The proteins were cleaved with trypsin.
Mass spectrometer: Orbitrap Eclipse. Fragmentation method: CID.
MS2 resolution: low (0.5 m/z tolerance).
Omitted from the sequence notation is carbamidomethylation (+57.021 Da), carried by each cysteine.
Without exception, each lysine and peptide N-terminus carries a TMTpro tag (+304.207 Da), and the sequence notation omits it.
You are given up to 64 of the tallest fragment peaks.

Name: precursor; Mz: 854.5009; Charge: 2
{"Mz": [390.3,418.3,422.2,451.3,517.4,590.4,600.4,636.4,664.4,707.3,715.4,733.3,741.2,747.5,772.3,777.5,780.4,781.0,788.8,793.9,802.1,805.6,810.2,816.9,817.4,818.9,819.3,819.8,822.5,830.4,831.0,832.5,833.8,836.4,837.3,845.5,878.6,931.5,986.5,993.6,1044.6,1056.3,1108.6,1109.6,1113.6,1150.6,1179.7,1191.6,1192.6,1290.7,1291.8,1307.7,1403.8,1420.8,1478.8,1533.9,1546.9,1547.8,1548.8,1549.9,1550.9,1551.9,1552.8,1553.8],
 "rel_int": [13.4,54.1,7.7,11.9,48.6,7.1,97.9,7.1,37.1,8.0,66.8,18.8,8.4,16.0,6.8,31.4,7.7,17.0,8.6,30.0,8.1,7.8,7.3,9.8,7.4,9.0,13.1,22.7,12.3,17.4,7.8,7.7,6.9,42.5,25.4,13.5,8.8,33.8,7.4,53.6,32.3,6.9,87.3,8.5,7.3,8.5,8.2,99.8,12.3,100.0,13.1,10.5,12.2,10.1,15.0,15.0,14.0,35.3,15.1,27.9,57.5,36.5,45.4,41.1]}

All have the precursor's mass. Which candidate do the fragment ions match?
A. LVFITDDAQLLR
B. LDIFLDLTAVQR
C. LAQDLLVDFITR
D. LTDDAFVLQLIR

It is A, LVFITDDAQLLR. Per candidate, the matched b and y ions number 18 for A, 5 for B, 4 for C and 7 for D.

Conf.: very strong
Interpreted peaks: 390.3 = a1 | 418.3 = b1 | 517.4 = b2 | 600.4 = y5 | 636.4 = a3 | 664.4 = b3 | 715.4 = y6 | 777.5 = b4 | 830.4 = y7 | 845.5 = prec-H2O++ | 878.6 = b5 | 931.5 = y8 | 993.6 = b6 | 1044.6 = y9 | 1108.6 = b7 | 1109.6 = b7 13C | 1179.7 = b8 | 1191.6 = y10 | 1192.6 = y10 13C | 1290.7 = y11 | 1291.8 = y11 13C | 1307.7 = b9 | 1403.8 = b10-NH3 | 1420.8 = b10 | 1533.9 = b11